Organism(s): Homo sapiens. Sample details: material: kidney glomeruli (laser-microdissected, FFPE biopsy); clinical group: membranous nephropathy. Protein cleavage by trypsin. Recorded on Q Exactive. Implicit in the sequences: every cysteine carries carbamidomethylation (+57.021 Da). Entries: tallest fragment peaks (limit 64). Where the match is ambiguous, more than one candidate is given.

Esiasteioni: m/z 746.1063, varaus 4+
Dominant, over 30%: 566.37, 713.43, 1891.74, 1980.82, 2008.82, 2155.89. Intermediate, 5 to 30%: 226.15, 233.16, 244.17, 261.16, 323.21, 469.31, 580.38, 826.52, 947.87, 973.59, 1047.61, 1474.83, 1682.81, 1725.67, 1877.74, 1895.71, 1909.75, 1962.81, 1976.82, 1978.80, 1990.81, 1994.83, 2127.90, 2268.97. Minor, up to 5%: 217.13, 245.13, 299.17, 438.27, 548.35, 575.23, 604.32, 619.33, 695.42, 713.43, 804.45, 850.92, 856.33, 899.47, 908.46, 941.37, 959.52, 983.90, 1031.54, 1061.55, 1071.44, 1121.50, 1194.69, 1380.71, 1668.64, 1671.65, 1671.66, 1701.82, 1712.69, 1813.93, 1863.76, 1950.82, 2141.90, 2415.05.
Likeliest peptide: YGPPCPSCPAPEFLGGPSVFLFPPKPK with a calcium ion in place of two protons (+37.947 Da) (unlocalised) (confidence 40%)
Measured neutral mass: 2980.396 Da
Fragment matches: int FP-CO = 217.13; y2-H2O = 226.15; int FL-CO = 233.16; y2 = 244.17; int FP = 245.13; int FL = 261.16; int PPK = 323.21; y4 = 469.31; y5 = 566.37; b5 = 575.23; y6 = 713.43; y7 = 826.52; y16²⁺ = 899.47; y8 = 973.59; b15 = 1668.64; b16 = 1725.67; b18-H2O = 1891.74; b18 = 1909.75; a19 = 1980.82; b19-H2O = 1990.81; b19 = 2008.82; a20 = 2127.90; b20 = 2155.89; b21 = 2268.97